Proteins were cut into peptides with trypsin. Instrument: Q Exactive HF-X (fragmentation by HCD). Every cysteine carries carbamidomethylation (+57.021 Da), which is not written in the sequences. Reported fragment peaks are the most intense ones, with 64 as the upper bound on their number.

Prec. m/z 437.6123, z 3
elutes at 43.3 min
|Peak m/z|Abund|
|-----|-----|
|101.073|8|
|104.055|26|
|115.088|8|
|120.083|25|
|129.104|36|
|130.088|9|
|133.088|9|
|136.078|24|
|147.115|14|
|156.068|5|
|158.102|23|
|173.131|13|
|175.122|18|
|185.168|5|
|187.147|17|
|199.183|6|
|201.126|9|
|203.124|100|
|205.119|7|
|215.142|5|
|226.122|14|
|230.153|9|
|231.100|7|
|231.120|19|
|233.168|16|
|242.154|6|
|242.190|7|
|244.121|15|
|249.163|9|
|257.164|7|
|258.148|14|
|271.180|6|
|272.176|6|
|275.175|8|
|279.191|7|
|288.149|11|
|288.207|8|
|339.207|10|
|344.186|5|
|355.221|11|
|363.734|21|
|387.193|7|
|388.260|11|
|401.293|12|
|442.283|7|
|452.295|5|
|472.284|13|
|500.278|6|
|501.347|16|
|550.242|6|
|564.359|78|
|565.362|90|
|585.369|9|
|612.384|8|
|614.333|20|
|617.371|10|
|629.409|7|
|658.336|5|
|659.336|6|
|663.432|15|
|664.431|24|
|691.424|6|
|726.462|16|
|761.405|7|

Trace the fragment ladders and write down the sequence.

The 3+ precursor at m/z 437.6123 corresponds to a neutral mass of 1309.815 Da.

We read the y series from the C-terminus, starting from water plus a proton (19.018):
y1 147.115: +128.097 = K
y2 275.175: +128.060 = Q
y3 388.260: +113.085 = L/I
y4 501.347: +113.087 = L/I
y5 629.409: +128.062 = Q
y6 726.462: +97.053 = P
Final y -> MH+: 584.36 = an unassigned stretch

b ions read from the N-terminal end; the starting point is a proton (1.007):
b2 242.190: +241.183 = a gap that fits K + L/I (order open)
b4 472.284: +230.094 = a gap that fits E + T, or M + V (order open)
b5 585.369: +113.085 = L/I

Combined: [gap 241.183][gap 230.094]LPQLLQK. These steps give only the mass of each gap. Mass does not tell L from I, so L stands for either.

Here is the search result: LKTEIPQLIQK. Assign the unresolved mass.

241.183 Da is LK, whose residues add up to 241.179.
230.094 Da is TE, whose residues add up to 230.090.
Peptide mass: 1309.797 Da (calculated).

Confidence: firm, 99%
Annotated peaks: y1 +K at 147.115, y2 +Q at 275.175, y3 +I at 388.260, y4 +L at 501.347, y5 +Q at 629.409, y6 +P at 726.462, y6^2+ at 363.734, b2 +LK at 242.190, b4 +TE at 472.284, b5 +I at 585.369, y1-H2O at 129.104, y1-NH3 at 130.088, y2-H2O at 257.164, y2-NH3 at 258.148, y5-NH3 at 612.384, y6-NH3^2+ at 355.221, imm(Q) at 101.073